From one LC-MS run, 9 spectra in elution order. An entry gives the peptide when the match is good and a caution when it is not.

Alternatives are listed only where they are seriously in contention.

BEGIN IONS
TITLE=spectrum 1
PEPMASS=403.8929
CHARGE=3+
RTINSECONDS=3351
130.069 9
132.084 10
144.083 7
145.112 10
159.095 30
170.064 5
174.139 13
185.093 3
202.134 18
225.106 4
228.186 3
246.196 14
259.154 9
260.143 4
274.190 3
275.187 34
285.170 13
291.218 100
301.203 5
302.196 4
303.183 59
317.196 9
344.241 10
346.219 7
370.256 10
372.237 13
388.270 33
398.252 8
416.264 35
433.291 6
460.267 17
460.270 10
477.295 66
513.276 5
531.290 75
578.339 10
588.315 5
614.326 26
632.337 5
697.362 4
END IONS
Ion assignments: y1-17 at 274.19, y1 at 291.22, b4-18 at 513.28, b4 at 531.29, y4 at 578.34, b5-18 at 614.33, b5 at 632.34
Putative peptide: [+144.1021]-SELGTVMGK[+144.1021] (confidence 30%)

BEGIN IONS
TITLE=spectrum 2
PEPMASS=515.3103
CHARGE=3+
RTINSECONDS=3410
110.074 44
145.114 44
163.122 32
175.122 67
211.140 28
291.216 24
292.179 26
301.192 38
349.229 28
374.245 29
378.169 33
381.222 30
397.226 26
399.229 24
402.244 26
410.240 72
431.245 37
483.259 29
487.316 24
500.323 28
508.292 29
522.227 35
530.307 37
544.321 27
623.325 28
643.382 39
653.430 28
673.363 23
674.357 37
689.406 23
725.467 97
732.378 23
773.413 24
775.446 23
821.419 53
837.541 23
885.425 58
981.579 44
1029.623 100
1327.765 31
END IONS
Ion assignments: y1 at 175.12, y4-17 at 399.23, b4^2 at 410.24, y7 at 725.47, b6 at 1029.62
Putative peptide: [+144.1021]-MRK[+144.1021]DPLVIAGR (confidence 45%)

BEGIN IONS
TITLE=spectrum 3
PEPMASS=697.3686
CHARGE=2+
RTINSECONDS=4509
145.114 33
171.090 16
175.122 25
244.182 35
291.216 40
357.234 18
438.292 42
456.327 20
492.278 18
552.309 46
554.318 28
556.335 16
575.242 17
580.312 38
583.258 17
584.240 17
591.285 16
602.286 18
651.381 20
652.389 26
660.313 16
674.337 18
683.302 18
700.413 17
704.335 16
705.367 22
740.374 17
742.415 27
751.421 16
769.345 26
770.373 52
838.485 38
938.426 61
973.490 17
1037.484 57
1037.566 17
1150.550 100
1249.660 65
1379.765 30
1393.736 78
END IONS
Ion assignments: y1 at 175.12, b1 at 244.18, b3 at 456.33, y4 at 580.31, y8 at 938.43, y9 at 1037.48
Putative peptide: [+144.1021]-VIVGGEDELYR (confidence 65%)

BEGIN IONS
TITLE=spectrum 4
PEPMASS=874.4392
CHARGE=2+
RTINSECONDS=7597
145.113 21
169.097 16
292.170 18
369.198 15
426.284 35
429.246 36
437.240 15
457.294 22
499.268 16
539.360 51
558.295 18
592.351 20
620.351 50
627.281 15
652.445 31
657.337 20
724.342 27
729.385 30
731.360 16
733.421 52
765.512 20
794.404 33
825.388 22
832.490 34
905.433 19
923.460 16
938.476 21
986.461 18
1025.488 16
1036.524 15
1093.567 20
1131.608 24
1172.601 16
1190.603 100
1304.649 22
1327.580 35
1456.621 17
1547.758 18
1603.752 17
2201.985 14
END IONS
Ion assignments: nothing assigned
Putative peptide: no confident match

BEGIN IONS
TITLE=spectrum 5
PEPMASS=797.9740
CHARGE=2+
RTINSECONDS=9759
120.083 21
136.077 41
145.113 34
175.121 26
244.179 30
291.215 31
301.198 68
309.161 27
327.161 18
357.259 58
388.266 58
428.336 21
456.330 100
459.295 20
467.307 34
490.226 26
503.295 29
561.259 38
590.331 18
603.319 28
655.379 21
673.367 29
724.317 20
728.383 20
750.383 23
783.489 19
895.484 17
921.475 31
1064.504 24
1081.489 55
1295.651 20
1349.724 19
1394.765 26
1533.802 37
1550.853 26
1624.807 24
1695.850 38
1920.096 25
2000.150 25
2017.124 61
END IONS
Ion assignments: nothing assigned
Putative peptide: none found

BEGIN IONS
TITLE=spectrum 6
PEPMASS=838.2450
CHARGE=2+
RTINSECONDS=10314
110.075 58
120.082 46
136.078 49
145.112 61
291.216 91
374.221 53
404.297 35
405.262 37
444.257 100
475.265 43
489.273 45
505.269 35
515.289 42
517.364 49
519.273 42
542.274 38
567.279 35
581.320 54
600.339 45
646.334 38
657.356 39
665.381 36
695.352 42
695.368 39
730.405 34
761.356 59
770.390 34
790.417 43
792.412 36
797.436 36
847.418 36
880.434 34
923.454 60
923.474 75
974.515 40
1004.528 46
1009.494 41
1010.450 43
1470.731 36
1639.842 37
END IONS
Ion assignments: nothing assigned
Putative peptide: unknown

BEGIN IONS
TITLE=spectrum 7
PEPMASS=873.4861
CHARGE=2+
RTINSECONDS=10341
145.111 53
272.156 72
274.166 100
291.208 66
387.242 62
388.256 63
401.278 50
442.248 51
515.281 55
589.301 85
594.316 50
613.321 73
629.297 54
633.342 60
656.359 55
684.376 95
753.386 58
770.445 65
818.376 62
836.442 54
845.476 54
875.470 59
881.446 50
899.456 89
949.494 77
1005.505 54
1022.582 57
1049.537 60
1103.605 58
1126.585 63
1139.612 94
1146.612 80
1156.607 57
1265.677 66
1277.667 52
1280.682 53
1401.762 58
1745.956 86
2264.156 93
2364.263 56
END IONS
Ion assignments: b3-18 at 442.25, b4-18 at 589.30, b8 at 949.49
Putative peptide: [+144.1021]-DLSFAGLTLPADLLR (confidence 60%)

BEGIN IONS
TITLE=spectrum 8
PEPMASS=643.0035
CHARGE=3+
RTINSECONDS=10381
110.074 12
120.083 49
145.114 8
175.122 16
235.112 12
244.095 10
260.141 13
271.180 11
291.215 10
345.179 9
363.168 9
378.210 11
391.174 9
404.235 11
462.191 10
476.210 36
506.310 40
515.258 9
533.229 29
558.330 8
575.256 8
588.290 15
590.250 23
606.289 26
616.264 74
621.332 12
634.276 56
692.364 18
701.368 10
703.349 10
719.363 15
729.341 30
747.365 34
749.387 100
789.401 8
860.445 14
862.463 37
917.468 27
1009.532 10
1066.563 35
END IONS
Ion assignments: nothing assigned
Putative peptide: none found

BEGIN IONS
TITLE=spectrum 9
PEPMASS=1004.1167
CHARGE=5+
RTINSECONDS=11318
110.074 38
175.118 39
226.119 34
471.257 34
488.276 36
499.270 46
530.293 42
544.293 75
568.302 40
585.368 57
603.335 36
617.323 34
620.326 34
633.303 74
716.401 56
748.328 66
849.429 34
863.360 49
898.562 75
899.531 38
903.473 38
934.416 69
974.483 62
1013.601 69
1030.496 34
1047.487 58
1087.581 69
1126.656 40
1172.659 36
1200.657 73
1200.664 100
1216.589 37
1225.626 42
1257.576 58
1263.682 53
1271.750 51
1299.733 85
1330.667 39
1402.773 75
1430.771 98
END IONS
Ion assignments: nothing assigned
Putative peptide: unknown

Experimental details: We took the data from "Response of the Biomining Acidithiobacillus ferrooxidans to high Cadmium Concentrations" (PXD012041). The sample under study is from Acidithiobacillus ferrooxidans ATCC 53993. Conditions of this sample: strain: ATCC 53993; material: cells; itraq mix: control (114), adapted to 100 mM CdSO4 (115), 60 min shock in 75 mM CdSO4 (116). The sample was digested using trypsin. Acquisition instrument: TripleTOF 5600.